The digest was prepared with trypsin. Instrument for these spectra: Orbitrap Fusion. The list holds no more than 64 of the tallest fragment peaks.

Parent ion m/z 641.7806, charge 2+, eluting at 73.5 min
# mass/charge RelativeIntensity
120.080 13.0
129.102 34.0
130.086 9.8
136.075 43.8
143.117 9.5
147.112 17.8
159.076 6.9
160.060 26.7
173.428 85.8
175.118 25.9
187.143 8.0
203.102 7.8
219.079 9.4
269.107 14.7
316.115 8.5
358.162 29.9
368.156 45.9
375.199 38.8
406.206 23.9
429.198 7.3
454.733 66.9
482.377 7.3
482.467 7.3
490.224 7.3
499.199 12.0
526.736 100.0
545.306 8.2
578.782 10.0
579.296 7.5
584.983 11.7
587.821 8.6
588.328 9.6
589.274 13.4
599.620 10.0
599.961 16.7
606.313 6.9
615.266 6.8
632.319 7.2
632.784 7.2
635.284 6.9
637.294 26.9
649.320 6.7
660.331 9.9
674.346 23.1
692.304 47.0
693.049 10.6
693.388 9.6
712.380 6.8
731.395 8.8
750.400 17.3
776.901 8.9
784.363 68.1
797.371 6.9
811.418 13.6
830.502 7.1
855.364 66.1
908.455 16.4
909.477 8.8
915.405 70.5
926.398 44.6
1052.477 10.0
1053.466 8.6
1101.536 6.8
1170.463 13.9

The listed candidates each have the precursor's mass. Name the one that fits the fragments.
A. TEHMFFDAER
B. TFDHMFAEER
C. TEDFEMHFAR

Candidate A: TEHMFFDAER.

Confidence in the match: confident, 99%
Peak identities: {"526.74": "y8 2+", "915.41": "y7", "784.36": "y6", "368.16": "b3", "375.20": "y3", "637.29": "y5", "175.12": "y1", "120.08": "Imm-F", "499.20": "b4", "316.12": "int DAE", "203.10": "a2", "490.22": "y4"}